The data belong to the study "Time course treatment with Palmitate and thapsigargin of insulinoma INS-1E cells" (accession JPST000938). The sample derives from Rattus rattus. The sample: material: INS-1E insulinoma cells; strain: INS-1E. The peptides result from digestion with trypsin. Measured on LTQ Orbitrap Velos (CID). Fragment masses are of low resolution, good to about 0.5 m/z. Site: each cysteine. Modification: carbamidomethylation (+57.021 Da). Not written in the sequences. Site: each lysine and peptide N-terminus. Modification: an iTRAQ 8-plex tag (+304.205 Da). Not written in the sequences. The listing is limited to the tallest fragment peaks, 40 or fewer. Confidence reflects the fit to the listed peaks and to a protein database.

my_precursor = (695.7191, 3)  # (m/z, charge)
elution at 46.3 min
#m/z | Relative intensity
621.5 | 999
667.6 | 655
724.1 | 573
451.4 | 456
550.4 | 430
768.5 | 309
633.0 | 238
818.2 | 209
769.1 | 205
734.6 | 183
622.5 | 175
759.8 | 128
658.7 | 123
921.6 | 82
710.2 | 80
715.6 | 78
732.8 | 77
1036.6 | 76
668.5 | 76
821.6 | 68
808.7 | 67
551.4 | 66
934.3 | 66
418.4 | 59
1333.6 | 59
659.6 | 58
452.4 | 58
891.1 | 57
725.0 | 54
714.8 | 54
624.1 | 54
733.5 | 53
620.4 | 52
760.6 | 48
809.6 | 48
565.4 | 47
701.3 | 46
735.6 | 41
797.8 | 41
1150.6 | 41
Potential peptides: {"LM[+15.9949]QDLDNNSIAVK": "99%"}
Backbone bonds with an ion: 10 of 12
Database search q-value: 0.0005
Ion assignments: y1+ = 451.4, y2+ = 550.4, y3+ = 621.5, y4+ = 734.6, y5+ = 821.6, b1+ = 418.4, b2+ = 565.4, b5+ = 921.6, b6+ = 1036.6, b7+ = 1150.6, b8++ = 633.0, b11++ = 768.5, b12++ = 818.2, b8-H2O++ = 624.1, b9-H2O+ = 1333.6, b9-H2O++ = 667.6, b10-H2O++ = 724.1, b11-H2O++ or b11-NH3++ = 759.8, y1+ isotope = 452.4, y2+ isotope = 551.4, y3+ isotope = 622.5, y4+ isotope = 735.6